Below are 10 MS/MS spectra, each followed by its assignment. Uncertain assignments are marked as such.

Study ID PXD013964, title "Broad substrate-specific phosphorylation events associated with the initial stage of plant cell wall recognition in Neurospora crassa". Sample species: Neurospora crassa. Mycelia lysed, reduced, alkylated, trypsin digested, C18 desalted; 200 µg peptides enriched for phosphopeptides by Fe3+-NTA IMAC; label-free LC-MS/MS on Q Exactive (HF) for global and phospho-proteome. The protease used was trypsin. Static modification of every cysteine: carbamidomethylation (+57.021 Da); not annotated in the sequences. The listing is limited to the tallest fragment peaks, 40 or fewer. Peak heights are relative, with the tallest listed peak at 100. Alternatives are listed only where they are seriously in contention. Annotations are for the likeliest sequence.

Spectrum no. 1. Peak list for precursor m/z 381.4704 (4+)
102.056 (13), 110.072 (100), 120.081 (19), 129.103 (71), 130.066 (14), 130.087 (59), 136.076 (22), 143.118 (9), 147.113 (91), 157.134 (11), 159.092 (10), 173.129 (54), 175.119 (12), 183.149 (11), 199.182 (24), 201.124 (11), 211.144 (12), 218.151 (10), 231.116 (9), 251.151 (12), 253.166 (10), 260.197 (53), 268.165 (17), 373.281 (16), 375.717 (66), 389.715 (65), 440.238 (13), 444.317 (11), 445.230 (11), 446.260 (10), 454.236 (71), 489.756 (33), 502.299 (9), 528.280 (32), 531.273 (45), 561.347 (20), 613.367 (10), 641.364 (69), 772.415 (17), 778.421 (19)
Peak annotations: 147.11 = y1, 260.20 = y2, 373.28 = y3, 444.32 = y4, 528.28 = b4, 641.36 = b5, 778.42 = b6, 389.72 = b6++, 454.24 = b7++, 489.76 = b8++, 129.10 = y1-H2O, 130.09 = y1-NH3, 253.17 = b2-NH3, 445.23 = b7-H2O++, 531.27 = b9-H2O++, 613.37 = a5, 251.15 = internal LH, 102.06 = Imm-E, 110.07 = Imm-H
Top hit: IREELHEATALLK [confident]
Elemental formula: C67H115N19O21
Cleavages seen: 9 of 12
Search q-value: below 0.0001
Order not shown by the fragments: I1-E4

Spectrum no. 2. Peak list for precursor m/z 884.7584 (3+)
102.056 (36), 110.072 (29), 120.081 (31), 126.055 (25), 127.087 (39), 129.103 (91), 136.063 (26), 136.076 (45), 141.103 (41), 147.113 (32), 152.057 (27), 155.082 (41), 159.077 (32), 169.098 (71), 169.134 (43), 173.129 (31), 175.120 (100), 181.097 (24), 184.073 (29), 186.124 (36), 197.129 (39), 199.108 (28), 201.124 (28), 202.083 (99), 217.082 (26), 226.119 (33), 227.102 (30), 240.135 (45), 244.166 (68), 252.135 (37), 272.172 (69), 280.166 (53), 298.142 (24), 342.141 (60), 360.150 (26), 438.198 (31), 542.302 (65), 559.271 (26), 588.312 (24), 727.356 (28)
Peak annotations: no assignments
Top hit: unidentified

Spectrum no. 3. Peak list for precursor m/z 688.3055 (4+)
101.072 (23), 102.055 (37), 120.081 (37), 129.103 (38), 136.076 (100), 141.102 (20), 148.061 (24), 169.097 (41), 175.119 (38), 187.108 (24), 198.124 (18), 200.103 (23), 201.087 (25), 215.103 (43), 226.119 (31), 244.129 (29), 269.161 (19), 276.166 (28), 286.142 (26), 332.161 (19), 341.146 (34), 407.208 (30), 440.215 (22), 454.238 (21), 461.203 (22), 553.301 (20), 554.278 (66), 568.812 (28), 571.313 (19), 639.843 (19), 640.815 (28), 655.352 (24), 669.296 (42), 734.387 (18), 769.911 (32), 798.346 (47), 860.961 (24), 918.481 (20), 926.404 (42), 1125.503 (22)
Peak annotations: 175.12 = y1, 276.17 = y2, 407.21 = y3, 554.28 = y4, 669.30 = y5, 798.35 = y6, 926.40 = y7, 1125.50 = y9, 215.10 = b2, 286.14 = b3, 571.31 = b6, 440.22 = b5-H2O, 553.30 = b6-H2O, 187.11 = a2, 141.10 = internal PA-CO, 169.10 = internal PA, 200.10 = internal AQ, 201.09 = internal EA, 226.12 = internal AAT-H2O, 244.13 = internal AAT, 332.16 = internal PAY, 461.20 = internal PAYE, 101.07 = Imm-Q, 102.06 = Imm-E, 120.08 = Imm-F, 136.08 = Imm-Y
Top hit: VDAATLPAYEAGS(ph)VAEAQQEDFMTR [likely]; or VDAATLPAY(ph)EAGSVAEAQQEDFMTR [unlikely]; or VDAAT(ph)LPAYEAGSVAEAQQEDFMTR [unlikely]

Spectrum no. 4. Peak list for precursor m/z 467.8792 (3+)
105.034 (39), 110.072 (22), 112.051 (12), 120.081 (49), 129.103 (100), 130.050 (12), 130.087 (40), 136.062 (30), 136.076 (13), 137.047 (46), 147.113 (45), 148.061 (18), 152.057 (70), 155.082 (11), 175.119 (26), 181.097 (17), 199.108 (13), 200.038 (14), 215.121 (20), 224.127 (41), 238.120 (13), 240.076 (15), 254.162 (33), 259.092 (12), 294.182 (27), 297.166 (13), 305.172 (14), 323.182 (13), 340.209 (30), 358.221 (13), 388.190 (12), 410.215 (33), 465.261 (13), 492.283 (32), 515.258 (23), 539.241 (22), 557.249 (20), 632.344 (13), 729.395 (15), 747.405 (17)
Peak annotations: 147.11 = y1, 294.18 = y2, 492.28 = y4, 297.17 = y5++, 747.41 = y7, 254.16 = b2, 129.10 = y1-H2O, 130.09 = y1-NH3, 632.34 = y6-H2O, 729.40 = y7-H2O, 323.18 = b3-H3PO4, 410.22 = b4-H3PO4, 557.25 = b5-H3PO4, 120.08 = Imm-F
Top hit: RPS(ph)SM(ox)PGTPTFK [possible]; or RPSS(ph)M(ox)PGTPTFK [possible]

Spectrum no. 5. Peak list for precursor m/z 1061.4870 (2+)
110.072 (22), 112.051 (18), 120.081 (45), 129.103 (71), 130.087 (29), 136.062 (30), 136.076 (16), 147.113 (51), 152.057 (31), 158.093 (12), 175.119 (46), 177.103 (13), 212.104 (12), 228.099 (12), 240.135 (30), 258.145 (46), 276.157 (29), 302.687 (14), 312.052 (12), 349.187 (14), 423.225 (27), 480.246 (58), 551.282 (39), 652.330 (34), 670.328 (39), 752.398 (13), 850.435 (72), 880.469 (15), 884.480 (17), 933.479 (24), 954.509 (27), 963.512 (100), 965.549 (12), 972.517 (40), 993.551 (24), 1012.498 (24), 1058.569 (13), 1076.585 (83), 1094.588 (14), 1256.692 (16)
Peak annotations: 147.11 = y1, 276.16 = y2, 423.23 = y3, 480.25 = y4, 551.28 = y5, 652.33 = y6, 850.44 = y8, 129.10 = y1-H2O, 130.09 = y1-NH3, 258.15 = y2-H2O, 933.48 = y9-H3PO4, 1256.69 = y12-H3PO4, 228.10 = b3-H3PO4, 670.33 = b8-H3PO4, 880.47 = b10-H3PO4, 993.55 = b11-H3PO4, 1012.50 = prec-H3PO4++, 120.08 = Imm-F
Top hit: TGS(ph)TAGGRPIIT(ph)PTTAGFEK [possible]; or TGST(ph)AGGRPIIT(ph)PTTAGFEK [unlikely]; or T(ph)GSTAGGRPIIT(ph)PTTAGFEK [unlikely]

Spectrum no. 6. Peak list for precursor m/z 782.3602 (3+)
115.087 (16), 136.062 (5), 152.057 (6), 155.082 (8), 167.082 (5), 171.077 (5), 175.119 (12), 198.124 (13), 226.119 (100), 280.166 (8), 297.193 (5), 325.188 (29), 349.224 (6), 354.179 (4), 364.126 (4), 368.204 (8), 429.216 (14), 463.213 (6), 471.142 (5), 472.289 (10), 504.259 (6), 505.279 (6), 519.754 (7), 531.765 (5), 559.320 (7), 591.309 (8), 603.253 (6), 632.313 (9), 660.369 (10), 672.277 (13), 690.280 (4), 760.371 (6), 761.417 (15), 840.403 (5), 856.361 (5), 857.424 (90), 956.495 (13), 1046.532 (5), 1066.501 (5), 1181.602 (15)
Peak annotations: 175.12 = y1, 504.26 = y5, 632.31 = y6, 760.37 = y7, 857.42 = y8, 429.22 = y8++, 956.50 = y9, 1181.60 = y11, 591.31 = y11++, 364.13 = b3, 603.25 = b6, 840.40 = y8-NH3, 505.28 = b6-H3PO4, 672.28 = b7-H3PO4, 856.36 = b9-H3PO4, 1066.50 = b11-H3PO4, 198.12 = internal PQ-CO, 226.12 = internal PQ, 325.19 = internal PQV, 354.18 = internal PQQ
Top hit: VPS(ph)PAAS(ph)PSPIPQVPQQSGGQR [possible]; or VPS(ph)PAASPS(ph)PIPQVPQQSGGQR [possible]

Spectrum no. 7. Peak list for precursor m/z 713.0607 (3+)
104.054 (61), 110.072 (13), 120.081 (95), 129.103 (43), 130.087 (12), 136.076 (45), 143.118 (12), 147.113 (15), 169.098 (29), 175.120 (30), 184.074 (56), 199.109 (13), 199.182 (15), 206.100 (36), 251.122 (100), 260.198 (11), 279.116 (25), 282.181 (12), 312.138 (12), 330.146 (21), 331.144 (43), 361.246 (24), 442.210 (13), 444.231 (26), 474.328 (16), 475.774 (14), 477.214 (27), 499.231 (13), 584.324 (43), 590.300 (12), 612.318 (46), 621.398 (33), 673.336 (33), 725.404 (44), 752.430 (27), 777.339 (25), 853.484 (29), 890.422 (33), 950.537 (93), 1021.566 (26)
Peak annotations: 147.11 = y1, 260.20 = y2, 361.25 = y3, 474.33 = y4, 621.40 = y5, 752.43 = y6, 853.48 = y7, 950.54 = y8, 475.77 = y8++, 1021.57 = y9, 279.12 = b2, 777.34 = b7, 890.42 = b8, 129.10 = y1-H2O, 130.09 = y1-NH3, 251.12 = a2, 169.10 = internal PA, 199.11 = internal PT, 282.18 = internal PAI, 312.14 = internal PTM-H2O, 330.15 = internal PTM, 331.14 = internal ICG, 442.21 = internal PAIC, 477.21 = internal PTMF, 499.23 = internal PAICG, 590.30 = internal PTMFL, 612.32 = internal PAICGI, 104.05 = Imm-M, 120.08 = Imm-F
Top hit: MFPAICGILLAPTMFLTLK [confident]
Elemental formula: C101H165N21O23S3
Cleavages seen: 12 of 18
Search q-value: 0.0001
Order not shown by the fragments: M1-F2, P3-G7

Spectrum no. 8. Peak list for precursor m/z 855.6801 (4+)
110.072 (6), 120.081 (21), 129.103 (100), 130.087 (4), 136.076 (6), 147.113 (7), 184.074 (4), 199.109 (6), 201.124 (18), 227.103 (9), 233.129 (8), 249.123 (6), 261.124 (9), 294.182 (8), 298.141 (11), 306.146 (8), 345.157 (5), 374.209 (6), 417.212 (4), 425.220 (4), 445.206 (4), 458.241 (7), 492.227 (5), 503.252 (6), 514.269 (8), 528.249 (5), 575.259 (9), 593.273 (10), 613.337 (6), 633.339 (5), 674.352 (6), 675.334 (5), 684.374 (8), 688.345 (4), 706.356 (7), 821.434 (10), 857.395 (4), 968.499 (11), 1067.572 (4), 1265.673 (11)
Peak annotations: 147.11 = y1, 294.18 = y2, 514.27 = y4, 613.34 = y5, 684.37 = y6, 821.43 = y7, 968.50 = y8, 1067.57 = y9, 1265.67 = y11, 633.34 = y11++, 129.10 = y1-H2O, 130.09 = y1-NH3, 249.12 = y4-NH3++, 201.12 = a2, 298.14 = internal PEA, 374.21 = internal PYL, 503.25 = internal PYLE, 674.35 = internal PEAFTK, 110.07 = Imm-H, 120.08 = Imm-F, 136.08 = Imm-Y
Top hit: DIKPEAFTKPYLEFMTENPTVFHAVGYFK [probable]
Elemental formula: C163H235N35O44S
Cleavages seen: 9 of 28
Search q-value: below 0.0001
Order not shown by the fragments: D1-N18, P19-T20, G26-Y27

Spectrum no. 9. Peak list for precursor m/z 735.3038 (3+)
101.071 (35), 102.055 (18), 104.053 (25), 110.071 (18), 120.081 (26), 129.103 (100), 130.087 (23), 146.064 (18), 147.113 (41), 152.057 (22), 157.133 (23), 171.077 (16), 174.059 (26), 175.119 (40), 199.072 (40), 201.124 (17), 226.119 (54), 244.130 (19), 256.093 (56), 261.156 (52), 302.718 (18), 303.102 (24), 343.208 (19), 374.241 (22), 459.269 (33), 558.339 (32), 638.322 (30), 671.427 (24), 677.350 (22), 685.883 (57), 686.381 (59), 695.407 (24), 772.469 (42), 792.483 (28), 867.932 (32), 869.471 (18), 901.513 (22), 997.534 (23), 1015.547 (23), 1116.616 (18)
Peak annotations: no assignments
Top hit: no reliable match

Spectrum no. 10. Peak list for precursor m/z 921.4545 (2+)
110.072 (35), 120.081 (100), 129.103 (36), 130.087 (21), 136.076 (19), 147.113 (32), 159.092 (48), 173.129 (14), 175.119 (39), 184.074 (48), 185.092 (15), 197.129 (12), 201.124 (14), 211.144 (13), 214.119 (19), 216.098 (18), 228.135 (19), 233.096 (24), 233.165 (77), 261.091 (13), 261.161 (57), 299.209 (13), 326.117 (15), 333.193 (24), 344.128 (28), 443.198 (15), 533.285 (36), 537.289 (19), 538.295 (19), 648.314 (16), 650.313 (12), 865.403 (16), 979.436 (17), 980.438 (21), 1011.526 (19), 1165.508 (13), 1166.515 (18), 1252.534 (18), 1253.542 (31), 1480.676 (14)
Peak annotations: 147.11 = y1, 333.19 = y2, 1011.53 = y8, 261.09 = b2, 129.10 = y1-H2O, 130.09 = y1-NH3, 344.13 = b3-H2O, 443.20 = b4-H2O, 233.10 = a2, 110.07 = Imm-H, 159.09 = Imm-W
Top hit: EMTVEQIHELVEAWK [probable]
Elemental formula: C82H128N20O26S
Cleavages seen: 4 of 14
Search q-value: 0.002
Order not shown by the fragments: E1-M2, T3-I7, H8-A13